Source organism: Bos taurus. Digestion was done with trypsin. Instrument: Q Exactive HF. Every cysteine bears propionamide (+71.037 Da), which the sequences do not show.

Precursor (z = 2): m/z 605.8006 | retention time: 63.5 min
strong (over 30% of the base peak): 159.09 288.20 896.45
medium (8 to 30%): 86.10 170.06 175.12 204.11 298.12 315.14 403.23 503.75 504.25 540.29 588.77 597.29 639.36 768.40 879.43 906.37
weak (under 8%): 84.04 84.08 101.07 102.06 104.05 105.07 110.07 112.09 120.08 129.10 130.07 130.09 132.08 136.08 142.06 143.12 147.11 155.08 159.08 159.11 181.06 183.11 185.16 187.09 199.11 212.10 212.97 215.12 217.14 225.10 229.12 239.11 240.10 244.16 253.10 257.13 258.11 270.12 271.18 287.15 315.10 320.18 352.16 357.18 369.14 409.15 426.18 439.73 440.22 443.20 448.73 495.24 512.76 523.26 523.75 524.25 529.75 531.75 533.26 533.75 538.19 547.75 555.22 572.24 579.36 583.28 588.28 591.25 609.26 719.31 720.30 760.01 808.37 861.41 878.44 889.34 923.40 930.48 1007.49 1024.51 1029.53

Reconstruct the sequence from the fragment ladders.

Precursor m/z = 605.8006, charge = 2+, neutral mass = 1209.587 Da.

Beginning at water plus a proton (19.018), read the y ions from the C-terminus:
y1 175.12: +156.10 = R
y2 288.20: +113.08 = L/I
y3 403.23: +115.03 = D
y4 540.29: +137.06 = H
y5 639.36: +99.07 = V
y6 768.40: +129.04 = E
y7 896.45: +128.05 = Q
y8 1024.51: +128.06 = Q
Going from the last y ion to the whole peptide (MH+): 186.08 = W

Starting from a proton (1.007), the b series reads from the N-terminus:
b2 315.14: +314.13 = a gap (could be Q + W, in either order)
b3 443.20: +128.06 = Q
b4 572.24: +129.04 = E
b6 808.37: +236.13 = a gap (could be H + V, in either order)
b7 923.40: +115.03 = D
The last b ion falls 269.18 short of MH+ minus water, which corresponds to a gap (could be L/I + R, in either order)

Answer: the peptide is WQQEVHDIR, with calculated mass 1209.589 Da. The ladders do not distinguish L from I.

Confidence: very high, 99%
Identified fragments:
175.12	y1+
288.20	y2+
403.23	y3+
540.29	y4+
639.36	y5+
320.18	y5++
768.40	y6+
896.45	y7+
448.73	y7++
1024.51	y8+
512.76	y8++
315.14	b2+
443.20	b3+
572.24	b4+
808.37	b6+
923.40	b7+
271.18	y2-NH3+
523.26	y4-NH3+
878.44	y7-H2O+
879.43	y7-NH3+
439.73	y7-H2O++
440.22	y7-NH3++
1007.49	y8-NH3+
503.75	y8-H2O++
504.25	y8-NH3++
298.12	b2-NH3+
426.18	b3-NH3+
555.22	b4-NH3+
906.37	b7-NH3+
287.15	a2+
597.29	parent-NH3++
229.12	internal-EV
240.10	internal-QE-H2O
257.13	internal-QQ
258.11	internal-QE
352.16	internal-VHD
357.18	internal-QEV
84.04	E-H2O immonium
86.10	L/I immonium
101.07	Q immonium
102.06	E immonium
110.07	H immonium
112.09	R-NH3 immonium
159.09	W immonium